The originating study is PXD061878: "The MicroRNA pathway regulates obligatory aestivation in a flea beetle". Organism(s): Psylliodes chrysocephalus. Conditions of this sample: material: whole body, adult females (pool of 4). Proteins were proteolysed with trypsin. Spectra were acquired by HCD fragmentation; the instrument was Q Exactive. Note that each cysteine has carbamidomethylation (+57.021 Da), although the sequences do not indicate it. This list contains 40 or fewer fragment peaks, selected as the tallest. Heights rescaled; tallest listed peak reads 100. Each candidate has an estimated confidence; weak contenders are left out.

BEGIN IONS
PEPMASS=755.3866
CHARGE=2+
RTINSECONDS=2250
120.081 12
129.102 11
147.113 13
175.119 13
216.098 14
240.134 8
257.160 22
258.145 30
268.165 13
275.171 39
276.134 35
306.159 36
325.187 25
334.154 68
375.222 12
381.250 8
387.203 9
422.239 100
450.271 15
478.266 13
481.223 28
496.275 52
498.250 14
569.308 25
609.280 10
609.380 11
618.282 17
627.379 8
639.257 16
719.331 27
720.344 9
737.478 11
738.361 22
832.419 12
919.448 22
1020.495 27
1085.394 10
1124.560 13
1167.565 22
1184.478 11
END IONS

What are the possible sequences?
LTQFTSITGAAEDR - 90%

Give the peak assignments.
mz,ion
120.081,immonium F
175.119,y(1)
325.187,b(3)-H2O
618.282,y(6)
719.331,y(7)
832.419,y(8)
919.448,y(9)
1020.495,y(10)
1167.565,y(11)

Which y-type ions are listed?
y1, y6, y7, y8, y9, y10 and y11.